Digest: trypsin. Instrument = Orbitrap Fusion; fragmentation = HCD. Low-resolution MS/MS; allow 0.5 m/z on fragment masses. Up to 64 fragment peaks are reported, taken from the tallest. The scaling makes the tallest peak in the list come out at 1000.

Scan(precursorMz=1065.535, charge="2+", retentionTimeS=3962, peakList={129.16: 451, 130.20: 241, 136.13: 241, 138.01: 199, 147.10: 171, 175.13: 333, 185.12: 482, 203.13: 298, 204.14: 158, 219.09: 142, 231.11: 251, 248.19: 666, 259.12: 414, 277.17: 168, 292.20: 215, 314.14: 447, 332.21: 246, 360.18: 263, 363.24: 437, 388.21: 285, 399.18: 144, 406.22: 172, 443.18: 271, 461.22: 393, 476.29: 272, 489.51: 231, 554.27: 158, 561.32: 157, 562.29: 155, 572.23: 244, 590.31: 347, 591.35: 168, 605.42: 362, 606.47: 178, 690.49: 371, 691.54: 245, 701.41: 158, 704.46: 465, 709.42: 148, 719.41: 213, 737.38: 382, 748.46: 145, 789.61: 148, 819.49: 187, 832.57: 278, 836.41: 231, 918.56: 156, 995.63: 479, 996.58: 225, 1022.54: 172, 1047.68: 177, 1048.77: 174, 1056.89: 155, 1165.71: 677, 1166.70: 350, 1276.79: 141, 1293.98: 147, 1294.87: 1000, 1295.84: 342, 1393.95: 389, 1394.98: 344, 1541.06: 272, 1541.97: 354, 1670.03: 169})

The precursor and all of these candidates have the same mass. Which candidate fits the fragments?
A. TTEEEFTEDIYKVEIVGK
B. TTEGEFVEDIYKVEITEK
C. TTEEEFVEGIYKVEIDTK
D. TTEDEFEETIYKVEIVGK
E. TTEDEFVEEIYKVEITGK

TTEEEFVEGIYKVEIDTK (C). Compare the matched b and y ions: 11 for A, 4 for B, 20 for C, 6 for D and 6 for E.

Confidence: confident, 99%
Assignments:
mz,ion
129.16,y1-H2O
136.13,imm(Y)
147.10,y1
175.13,a2
185.12,b2-H2O
203.13,b2
248.19,y2
314.14,b3-H2O
332.21,b3
363.24,y3
443.18,b4-H2O
461.22,b4
476.29,y4
572.23,b5-H2O
590.31,b5
591.35,b5+i
605.42,y5
606.47,y5+i
704.46,y6
709.42,a6
719.41,b6-H2O
737.38,b6
832.57,y7
836.41,b7
995.63,y8
996.58,y8+i
1022.54,b9
1056.89,precursor-H2O^2
1165.71,y10
1166.70,y10+i
1276.79,y11-H2O
1294.87,y11
1295.84,y11+i
1393.95,y12
1394.98,y12+i
1541.06,y13
1670.03,y14